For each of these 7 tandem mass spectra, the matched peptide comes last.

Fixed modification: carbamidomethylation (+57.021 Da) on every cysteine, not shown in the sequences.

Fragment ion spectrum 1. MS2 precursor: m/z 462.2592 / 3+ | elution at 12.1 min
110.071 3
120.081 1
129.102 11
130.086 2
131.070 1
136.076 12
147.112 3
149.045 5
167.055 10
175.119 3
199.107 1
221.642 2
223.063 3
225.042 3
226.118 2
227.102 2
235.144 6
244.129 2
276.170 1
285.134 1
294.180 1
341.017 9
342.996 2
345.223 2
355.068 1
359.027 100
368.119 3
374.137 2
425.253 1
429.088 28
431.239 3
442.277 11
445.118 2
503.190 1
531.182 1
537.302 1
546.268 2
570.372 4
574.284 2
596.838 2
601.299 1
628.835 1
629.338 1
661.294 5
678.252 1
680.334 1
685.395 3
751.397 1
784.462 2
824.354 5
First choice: KPEM(+15.99)VVDKPGLR
Chance of being right: 90%
Mods: oxidation on M4
Backbone bonds with an ion: 7 of 11
Peak labels:
110.071 3 unknown
120.081 1 unknown
129.102 11 unknown
130.086 2 unknown
131.070 1 unknown
136.076 12 unknown
147.112 3 unknown
149.045 5 unknown
167.055 10 unknown
175.119 3 y1
199.107 1 unknown
221.642 2 y4^2
223.063 3 unknown
225.042 3 unknown
226.118 2 unknown
227.102 2 unknown
235.144 6 unknown
244.129 2 unknown
276.170 1 unknown
285.134 1 unknown
294.180 1 unknown
341.017 9 unknown
342.996 2 unknown
345.223 2 y3
355.068 1 unknown
359.027 100 unknown
368.119 3 unknown
374.137 2 unknown
425.253 1 y4-NH3
429.088 28 unknown
431.239 3 unknown
442.277 11 y4
445.118 2 unknown
503.190 1 unknown
531.182 1 unknown
537.302 1 b5-CH4SO
546.268 2 unknown
570.372 4 y5
574.284 2 unknown
596.838 2 y11-CH4SO^2
601.299 1 b5
628.835 1 y11^2
629.338 1 y11^2 13C
661.294 5 unknown
678.252 1 unknown
680.334 1 unknown
685.395 3 y6
751.397 1 b7-CH4SO
784.462 2 y7
824.354 5 unknown

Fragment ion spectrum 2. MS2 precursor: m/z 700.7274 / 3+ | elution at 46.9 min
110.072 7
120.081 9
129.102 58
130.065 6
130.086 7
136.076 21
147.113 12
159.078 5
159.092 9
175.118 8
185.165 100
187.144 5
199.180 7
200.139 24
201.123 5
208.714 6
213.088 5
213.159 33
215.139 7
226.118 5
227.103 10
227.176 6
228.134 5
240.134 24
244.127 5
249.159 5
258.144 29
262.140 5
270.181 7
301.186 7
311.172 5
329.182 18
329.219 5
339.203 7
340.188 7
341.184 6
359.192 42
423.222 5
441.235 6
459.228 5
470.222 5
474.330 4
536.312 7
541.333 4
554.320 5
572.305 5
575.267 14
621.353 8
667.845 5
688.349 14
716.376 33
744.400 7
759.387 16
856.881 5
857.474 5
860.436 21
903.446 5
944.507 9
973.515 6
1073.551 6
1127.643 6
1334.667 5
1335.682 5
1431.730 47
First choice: LVGSLAKPPTYLTALSEPDK
Chance of being right: 99%
Mods: none
Backbone bonds with an ion: 13 of 19
Peak labels:
110.072 7 unknown
120.081 9 unknown
129.102 58 y1-H2O
130.065 6 unknown
130.086 7 y1-NH3
136.076 21 Imm-Y
147.113 12 y1
159.078 5 unknown
159.092 9 unknown
175.118 8 unknown
185.165 100 a2
187.144 5 int(LT-CO)
199.180 7 unknown
200.139 24 int(AK)
201.123 5 int(SL)
208.714 6 unknown
213.088 5 int(PD)
213.159 33 b2
215.139 7 int(LT)
226.118 5 unknown
227.103 10 int(EP)
227.176 6 unknown
228.134 5 unknown
240.134 24 int(GSL-H2O)
244.127 5 y2-H2O
249.159 5 unknown
258.144 29 int(GSL)
262.140 5 y2
270.181 7 b3
301.186 7 unknown
311.172 5 unknown
329.182 18 int(GSLA)
329.219 5 unknown
339.203 7 b4-H2O
340.188 7 unknown
341.184 6 y3-H2O
359.192 42 y3
423.222 5 unknown
441.235 6 unknown
459.228 5 unknown
470.222 5 y4-H2O
474.330 4 unknown
536.312 7 unknown
541.333 4 b6
554.320 5 unknown
572.305 5 int(PPTYL)
575.267 14 y5
621.353 8 unknown
667.845 5 y12^2
688.349 14 y6
716.376 33 y13^2
744.400 7 unknown
759.387 16 y7
856.881 5 unknown
857.474 5 unknown
860.436 21 y8
903.446 5 unknown
944.507 9 y18^2
973.515 6 y9
1073.551 6 unknown
1127.643 6 b11
1334.667 5 y12
1335.682 5 y12 13C
1431.730 47 y13

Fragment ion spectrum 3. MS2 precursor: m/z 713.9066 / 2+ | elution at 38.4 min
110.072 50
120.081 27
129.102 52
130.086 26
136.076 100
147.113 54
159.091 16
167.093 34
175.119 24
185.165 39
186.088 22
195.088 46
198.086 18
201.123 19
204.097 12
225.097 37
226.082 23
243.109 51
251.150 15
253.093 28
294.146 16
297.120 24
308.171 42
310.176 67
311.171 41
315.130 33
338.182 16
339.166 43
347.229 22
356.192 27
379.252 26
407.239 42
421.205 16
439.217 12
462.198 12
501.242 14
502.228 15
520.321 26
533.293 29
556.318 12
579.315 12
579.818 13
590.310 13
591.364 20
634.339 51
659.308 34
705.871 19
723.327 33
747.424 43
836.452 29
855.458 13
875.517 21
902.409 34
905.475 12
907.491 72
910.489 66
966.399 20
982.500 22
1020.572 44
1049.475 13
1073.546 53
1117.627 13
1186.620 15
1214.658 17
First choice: VIGHLALGNLEYK
Chance of being right: 99%
Mods: none
Backbone bonds with an ion: 9 of 12
Peak labels:
110.072 50 Imm-H
120.081 27 unknown
129.102 52 y1-H2O
130.086 26 y1-NH3
136.076 100 Imm-Y
147.113 54 y1
159.091 16 unknown
167.093 34 unknown
175.119 24 unknown
185.165 39 a2
186.088 22 unknown
195.088 46 unknown
198.086 18 unknown
201.123 19 unknown
204.097 12 unknown
225.097 37 unknown
226.082 23 unknown
243.109 51 unknown
251.150 15 unknown
253.093 28 unknown
294.146 16 unknown
297.120 24 unknown
308.171 42 int(IGH)
310.176 67 y2
311.171 41 unknown
315.130 33 unknown
338.182 16 unknown
339.166 43 unknown
347.229 22 unknown
356.192 27 int(ALGN)
379.252 26 unknown
407.239 42 b4
421.205 16 y3-H2O
439.217 12 y3
462.198 12 unknown
501.242 14 unknown
502.228 15 unknown
520.321 26 b5
533.293 29 unknown
556.318 12 unknown
579.315 12 y10^2
579.818 13 y10^2 13C
590.310 13 unknown
591.364 20 b6
634.339 51 unknown
659.308 34 unknown
705.871 19 unknown
723.327 33 unknown
747.424 43 unknown
836.452 29 y7
855.458 13 unknown
875.517 21 b9
902.409 34 unknown
905.475 12 unknown
907.491 72 y8
910.489 66 unknown
966.399 20 unknown
982.500 22 unknown
1020.572 44 y9
1049.475 13 unknown
1073.546 53 unknown
1117.627 13 b11
1186.620 15 unknown
1214.658 17 y11

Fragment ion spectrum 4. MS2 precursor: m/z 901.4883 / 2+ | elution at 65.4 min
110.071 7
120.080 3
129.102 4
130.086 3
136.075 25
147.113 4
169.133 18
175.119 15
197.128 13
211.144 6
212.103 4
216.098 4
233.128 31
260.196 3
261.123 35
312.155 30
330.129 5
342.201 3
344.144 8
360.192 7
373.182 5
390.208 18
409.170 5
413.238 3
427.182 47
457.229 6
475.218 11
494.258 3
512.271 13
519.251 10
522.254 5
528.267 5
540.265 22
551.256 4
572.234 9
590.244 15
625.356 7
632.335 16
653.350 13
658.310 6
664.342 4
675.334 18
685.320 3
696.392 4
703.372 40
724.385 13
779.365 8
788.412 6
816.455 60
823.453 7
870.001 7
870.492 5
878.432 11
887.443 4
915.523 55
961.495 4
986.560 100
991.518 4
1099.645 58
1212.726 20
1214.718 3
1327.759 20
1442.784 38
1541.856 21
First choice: YPVDDLLAVLALESQR
Chance of being right: 99%
Mods: none
Backbone bonds with an ion: 13 of 15
Peak labels:
110.071 7 unknown
120.080 3 unknown
129.102 4 unknown
130.086 3 unknown
136.075 25 Imm-Y
147.113 4 unknown
169.133 18 int(PV-CO)
175.119 15 y1
197.128 13 int(PV)
211.144 6 unknown
212.103 4 unknown
216.098 4 int(SQ)
233.128 31 a2
260.196 3 unknown
261.123 35 b2
312.155 30 int(PVD)
330.129 5 int(VDD)
342.201 3 int(DLL)
344.144 8 int(DDL)
360.192 7 b3
373.182 5 y3-NH3
390.208 18 y3
409.170 5 unknown
413.238 3 int(DLLA)
427.182 47 int(PVDD)
457.229 6 int(DDLL)
475.218 11 b4
494.258 3 unknown
512.271 13 unknown
519.251 10 y4
522.254 5 unknown
528.267 5 unknown
540.265 22 int(PVDDL)
551.256 4 unknown
572.234 9 b5-H2O
590.244 15 b5
625.356 7 unknown
632.335 16 y5
653.350 13 int(PVDDLL)
658.310 6 unknown
664.342 4 unknown
675.334 18 unknown
685.320 3 b6-H2O
696.392 4 unknown
703.372 40 y6
724.385 13 unknown
779.365 8 unknown
788.412 6 unknown
816.455 60 y7
823.453 7 unknown
870.001 7 unknown
870.492 5 unknown
878.432 11 unknown
887.443 4 b8
915.523 55 y8
961.495 4 unknown
986.560 100 y9
991.518 4 unknown
1099.645 58 y10
1212.726 20 y11
1214.718 3 unknown
1327.759 20 y12
1442.784 38 y13
1541.856 21 y14

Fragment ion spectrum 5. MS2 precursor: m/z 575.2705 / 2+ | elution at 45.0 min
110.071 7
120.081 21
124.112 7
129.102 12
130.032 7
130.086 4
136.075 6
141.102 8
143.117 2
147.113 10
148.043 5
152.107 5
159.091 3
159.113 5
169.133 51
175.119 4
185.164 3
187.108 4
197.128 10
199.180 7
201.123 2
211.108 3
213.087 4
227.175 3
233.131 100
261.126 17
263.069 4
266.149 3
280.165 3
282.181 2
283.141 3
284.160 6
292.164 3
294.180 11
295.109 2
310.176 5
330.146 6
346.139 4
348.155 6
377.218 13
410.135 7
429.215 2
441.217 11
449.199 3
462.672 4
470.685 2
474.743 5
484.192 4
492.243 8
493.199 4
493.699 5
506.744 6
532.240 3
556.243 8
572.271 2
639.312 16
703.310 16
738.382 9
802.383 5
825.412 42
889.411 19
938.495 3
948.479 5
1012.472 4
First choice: M(+15.99)ISVFDM(+15.99)FK
Chance of being right: 99%
Mods: oxidation on M1 and oxidation on M7
Backbone bonds with an ion: 7 of 8
Peak labels:
110.071 7 unknown
120.081 21 Imm-F
124.112 7 unknown
129.102 12 y1-H2O
130.032 7 unknown
130.086 4 y1-NH3
136.075 6 unknown
141.102 8 unknown
143.117 2 unknown
147.113 10 y1
148.043 5 unknown
152.107 5 unknown
159.091 3 unknown
159.113 5 int(SV-CO)
169.133 51 unknown
175.119 4 unknown
185.164 3 unknown
187.108 4 int(SV)
197.128 10 b2-CH4SO
199.180 7 unknown
201.123 2 int(IS)
211.108 3 unknown
213.087 4 unknown
227.175 3 unknown
233.131 100 a2
261.126 17 b2
263.069 4 int(DM(+15.99))
266.149 3 unknown
280.165 3 unknown
282.181 2 unknown
283.141 3 unknown
284.160 6 b3-CH4SO
292.164 3 unknown
294.180 11 y2
295.109 2 int(M(+15.99)F)
310.176 5 unknown
330.146 6 b3-H2O
346.139 4 unknown
348.155 6 b3
377.218 13 y3-CH4SO
410.135 7 int(FDM(+15.99))
429.215 2 b4-H2O
441.217 11 y3
449.199 3 int(SVFD)
462.672 4 unknown
470.685 2 unknown
474.743 5 unknown
484.192 4 unknown
492.243 8 y4-CH4SO
493.199 4 unknown
493.699 5 unknown
506.744 6 unknown
532.240 3 unknown
556.243 8 y4
572.271 2 unknown
639.312 16 y5-CH4SO
703.310 16 y5
738.382 9 y6-CH4SO
802.383 5 y6
825.412 42 y7-CH4SO
889.411 19 y7
938.495 3 y8-CH4SO
948.479 5 unknown
1012.472 4 unknown

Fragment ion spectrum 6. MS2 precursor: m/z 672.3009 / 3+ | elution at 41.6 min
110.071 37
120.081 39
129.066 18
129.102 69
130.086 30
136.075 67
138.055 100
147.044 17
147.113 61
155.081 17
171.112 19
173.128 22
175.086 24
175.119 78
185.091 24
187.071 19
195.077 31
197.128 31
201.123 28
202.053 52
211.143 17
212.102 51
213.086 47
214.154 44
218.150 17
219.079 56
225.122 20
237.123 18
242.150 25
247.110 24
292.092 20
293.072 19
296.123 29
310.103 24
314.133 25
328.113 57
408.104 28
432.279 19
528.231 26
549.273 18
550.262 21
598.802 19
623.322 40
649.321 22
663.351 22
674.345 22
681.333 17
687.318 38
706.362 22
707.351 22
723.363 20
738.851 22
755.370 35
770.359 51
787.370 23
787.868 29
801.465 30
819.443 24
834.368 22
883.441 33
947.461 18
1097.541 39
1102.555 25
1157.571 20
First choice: NPDDPDTVDVIM(+15.99)HM(+15.99)LDR
Chance of being right: 99%
Mods: oxidation on M12 and oxidation on M14
Backbone bonds with an ion: 9 of 16
Peak labels:
110.071 37 Imm-H
120.081 39 unknown
129.066 18 unknown
129.102 69 unknown
130.086 30 unknown
136.075 67 unknown
138.055 100 unknown
147.044 17 unknown
147.113 61 unknown
155.081 17 unknown
171.112 19 unknown
173.128 22 unknown
175.086 24 unknown
175.119 78 y1
185.091 24 unknown
187.071 19 unknown
195.077 31 b2-NH3
197.128 31 unknown
201.123 28 unknown
202.053 52 unknown
211.143 17 unknown
212.102 51 b2
213.086 47 unknown
214.154 44 unknown
218.150 17 unknown
219.079 56 unknown
225.122 20 unknown
237.123 18 unknown
242.150 25 unknown
247.110 24 unknown
292.092 20 unknown
293.072 19 unknown
296.123 29 unknown
310.103 24 b3-NH3
314.133 25 unknown
328.113 57 unknown
408.104 28 unknown
432.279 19 unknown
528.231 26 unknown
549.273 18 unknown
550.262 21 y4
598.802 19 unknown
623.322 40 y5-CH4SO
649.321 22 unknown
663.351 22 unknown
674.345 22 unknown
681.333 17 y11^2
687.318 38 y5
706.362 22 unknown
707.351 22 unknown
723.363 20 unknown
738.851 22 y12^2
755.370 35 y13-CH4SO^2
770.359 51 y6-CH4SO
787.370 23 y13^2
787.868 29 y13^2 13C
801.465 30 unknown
819.443 24 unknown
834.368 22 y6
883.441 33 y7-CH4SO
947.461 18 y7
1097.541 39 y9-CH4SO
1102.555 25 unknown
1157.571 20 unknown

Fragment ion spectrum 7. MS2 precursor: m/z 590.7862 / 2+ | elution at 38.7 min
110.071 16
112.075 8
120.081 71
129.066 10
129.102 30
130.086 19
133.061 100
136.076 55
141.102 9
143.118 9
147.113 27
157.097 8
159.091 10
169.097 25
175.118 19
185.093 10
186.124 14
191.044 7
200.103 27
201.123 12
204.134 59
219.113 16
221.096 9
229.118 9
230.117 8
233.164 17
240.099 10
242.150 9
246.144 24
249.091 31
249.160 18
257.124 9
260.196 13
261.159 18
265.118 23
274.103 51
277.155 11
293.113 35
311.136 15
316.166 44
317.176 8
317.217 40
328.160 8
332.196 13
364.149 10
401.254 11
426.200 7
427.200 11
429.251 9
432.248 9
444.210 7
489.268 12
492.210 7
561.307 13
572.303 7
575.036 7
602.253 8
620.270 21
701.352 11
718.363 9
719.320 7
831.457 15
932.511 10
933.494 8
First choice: YEAQQPAFLN
Chance of being right: 99%
Mods: none
Backbone bonds with an ion: 6 of 9
Peak labels:
110.071 16 unknown
112.075 8 unknown
120.081 71 Imm-F
129.066 10 unknown
129.102 30 unknown
130.086 19 unknown
133.061 100 y1
136.076 55 Imm-Y
141.102 9 unknown
143.118 9 unknown
147.113 27 unknown
157.097 8 unknown
159.091 10 unknown
169.097 25 unknown
175.118 19 unknown
185.093 10 unknown
186.124 14 unknown
191.044 7 unknown
200.103 27 unknown
201.123 12 unknown
204.134 59 unknown
219.113 16 unknown
221.096 9 unknown
229.118 9 y2-NH3
230.117 8 unknown
233.164 17 unknown
240.099 10 unknown
242.150 9 unknown
246.144 24 y2
249.091 31 unknown
249.160 18 unknown
257.124 9 unknown
260.196 13 unknown
261.159 18 unknown
265.118 23 a2
274.103 51 unknown
277.155 11 unknown
293.113 35 b2
311.136 15 unknown
316.166 44 int(PAF)
317.176 8 unknown
317.217 40 unknown
328.160 8 int(AQQ)
332.196 13 int(AFL)
364.149 10 b3
401.254 11 unknown
426.200 7 unknown
427.200 11 unknown
429.251 9 int(PAFL)
432.248 9 unknown
444.210 7 unknown
489.268 12 unknown
492.210 7 b4
561.307 13 y5
572.303 7 unknown
575.036 7 unknown
602.253 8 b5-H2O
620.270 21 b5
701.352 11 unknown
718.363 9 unknown
719.320 7 unknown
831.457 15 unknown
932.511 10 unknown
933.494 8 unknown

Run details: Digest: trypsin. Recorded with HCD fragmentation (instrument: Q Exactive).